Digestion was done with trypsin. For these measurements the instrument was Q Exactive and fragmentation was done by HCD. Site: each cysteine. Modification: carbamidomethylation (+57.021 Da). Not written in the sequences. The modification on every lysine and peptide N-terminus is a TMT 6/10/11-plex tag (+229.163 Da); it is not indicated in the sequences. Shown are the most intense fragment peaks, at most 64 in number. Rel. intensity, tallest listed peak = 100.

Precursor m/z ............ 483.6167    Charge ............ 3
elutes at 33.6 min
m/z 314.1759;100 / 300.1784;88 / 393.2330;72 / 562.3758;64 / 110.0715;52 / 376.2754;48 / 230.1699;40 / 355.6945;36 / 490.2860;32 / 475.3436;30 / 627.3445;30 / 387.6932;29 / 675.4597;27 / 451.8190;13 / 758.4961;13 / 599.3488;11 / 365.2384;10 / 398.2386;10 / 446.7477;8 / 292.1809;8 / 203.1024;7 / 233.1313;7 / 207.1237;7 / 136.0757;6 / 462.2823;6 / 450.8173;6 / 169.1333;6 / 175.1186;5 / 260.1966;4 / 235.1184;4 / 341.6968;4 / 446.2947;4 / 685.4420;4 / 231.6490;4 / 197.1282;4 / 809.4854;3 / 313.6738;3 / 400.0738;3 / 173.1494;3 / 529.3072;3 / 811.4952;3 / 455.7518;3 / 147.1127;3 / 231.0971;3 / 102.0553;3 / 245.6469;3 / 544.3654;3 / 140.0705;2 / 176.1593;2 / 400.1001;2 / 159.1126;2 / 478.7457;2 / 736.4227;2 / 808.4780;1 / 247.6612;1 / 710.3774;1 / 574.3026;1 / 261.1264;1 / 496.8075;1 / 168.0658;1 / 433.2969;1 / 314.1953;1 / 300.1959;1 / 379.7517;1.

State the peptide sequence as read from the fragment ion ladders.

With m/z 483.6167 and charge 3+, the precursor has a neutral mass of 1447.828 Da.

y ions in order from the C-terminus, measured from water plus a proton (19.018):
y1 376.2754: +357.2576 = K(+229.16)
y2 475.3436: +99.0682 = V
y3 562.3758: +87.0322 = S
y4 675.4597: +113.0839 = L/I
Remaining mass between the last y ion and MH+: 773.38 = a gap that this step does not resolve

From a start of one proton (1.007), the b ions read from the N-terminal end:
b1 393.2330: +392.2257 = Y with the terminal +229.16
b2 490.2860: +97.0530 = P
b3 627.3445: +137.0585 = H

From b 627.3445, y 675.4597 and the neutral mass: 147.04 = M(+15.99)

The match is YPHM(ox)LSVK (calculated mass 1447.826 Da). The masses do not tell L from I, so that choice is not read from the ladders.

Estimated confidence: high, 99%
Assigned peaks: [(110.07, "imm H"), (136.08, "imm Y"), (207.12, "int(PH-28)"), (230.17, "intact tag"), (233.13, "int(M(ox)L-28)"), (235.12, "int(PH)"), (261.13, "int(M(ox)L)"), (314.18, "b3^2"), (365.24, "a1"), (376.28, "y1"), (387.69, "b4^2"), (393.23, "b1"), (462.28, "precursor-64^3"), (475.34, "y2"), (478.75, "b6-18^2"), (490.29, "b2"), (544.37, "y3-18"), (562.38, "y3"), (599.35, "a3"), (627.34, "b3"), (675.46, "y4"), (710.38, "b4-64"), (758.50, "y5-64")]